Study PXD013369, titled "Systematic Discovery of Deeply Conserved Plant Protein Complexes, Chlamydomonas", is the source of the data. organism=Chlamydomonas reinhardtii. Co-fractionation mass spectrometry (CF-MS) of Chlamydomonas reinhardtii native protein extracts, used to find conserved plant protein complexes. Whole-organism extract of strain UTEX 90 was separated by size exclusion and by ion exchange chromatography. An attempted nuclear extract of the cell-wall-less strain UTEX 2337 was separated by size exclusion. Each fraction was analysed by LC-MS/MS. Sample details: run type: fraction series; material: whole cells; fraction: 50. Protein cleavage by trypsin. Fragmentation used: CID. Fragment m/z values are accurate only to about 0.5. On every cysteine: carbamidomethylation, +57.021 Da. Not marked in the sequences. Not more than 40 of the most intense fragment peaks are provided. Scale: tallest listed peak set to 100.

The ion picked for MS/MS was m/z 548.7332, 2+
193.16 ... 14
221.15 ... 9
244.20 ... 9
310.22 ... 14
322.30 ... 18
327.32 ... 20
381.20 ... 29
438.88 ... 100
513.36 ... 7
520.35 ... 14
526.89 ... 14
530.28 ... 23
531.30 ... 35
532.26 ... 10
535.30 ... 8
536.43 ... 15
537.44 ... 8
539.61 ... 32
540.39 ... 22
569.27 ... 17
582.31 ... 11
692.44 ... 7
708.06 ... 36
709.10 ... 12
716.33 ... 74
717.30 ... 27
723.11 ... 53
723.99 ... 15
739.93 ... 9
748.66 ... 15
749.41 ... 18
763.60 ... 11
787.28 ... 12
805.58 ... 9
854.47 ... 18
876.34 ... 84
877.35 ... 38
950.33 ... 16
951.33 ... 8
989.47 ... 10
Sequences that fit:
1. GYCFCVYK, very high
Modified residues: only the fixed ones
Intensity explained: 54%
Backbone bonds with an ion: 6 of 7
Neutral mass: 1095.452 Da
Identified fragments:
ion	m/z
a2	193.16
b2	221.15
y2	310.22
b3	381.20
y6^2	438.88
y7^2	520.35
precursor-H2O^2	539.61
y4	569.27
y5	716.33
y5 M+1	717.30
b6	787.28
y6	876.34
y6 M+1	877.35
b7	950.33
b7 M+1	951.33